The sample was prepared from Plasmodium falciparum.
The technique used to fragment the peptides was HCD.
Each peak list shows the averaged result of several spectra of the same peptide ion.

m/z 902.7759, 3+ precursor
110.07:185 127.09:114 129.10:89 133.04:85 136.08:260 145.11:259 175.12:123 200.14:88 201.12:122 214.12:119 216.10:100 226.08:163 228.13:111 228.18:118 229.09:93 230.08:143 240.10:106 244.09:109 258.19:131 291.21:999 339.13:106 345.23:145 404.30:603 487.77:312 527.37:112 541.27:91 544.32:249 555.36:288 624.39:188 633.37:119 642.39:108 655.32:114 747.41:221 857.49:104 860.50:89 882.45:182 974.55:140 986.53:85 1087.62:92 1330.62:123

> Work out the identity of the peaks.
  291.21 y1
  404.30 y2
  633.37 y4
  747.41 y5
  860.50 y6
  258.19 b1
  345.23 b2
  555.36 b4
  642.39 b5
  857.49 b7
  986.53 b8
  1330.62 b11
  624.39 b5-H2O
  527.37 a4
  200.14 internal IN-CO
  201.12 internal LS
  216.10 internal SQ
  226.08 internal EN-H2O
  228.13 internal IN
  229.09 internal NN
  230.08 internal ND
  244.09 internal EN
  133.04 imm(C(cam))
  145.11 cleaved tag

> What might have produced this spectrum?
(itraq4)-ISPLSSQENDDIENC(cam)INNDIK(itraq4)
Est. probability: 99%

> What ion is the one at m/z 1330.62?
m/z 1330.62 is assigned as b11, that is, the first 11 residues (ISPLSSQENDD), charge 1+.

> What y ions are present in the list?
y1, y2, y4, y5 and y6.

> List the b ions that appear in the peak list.
b1, b2, b4, b5, b7, b8 and b11.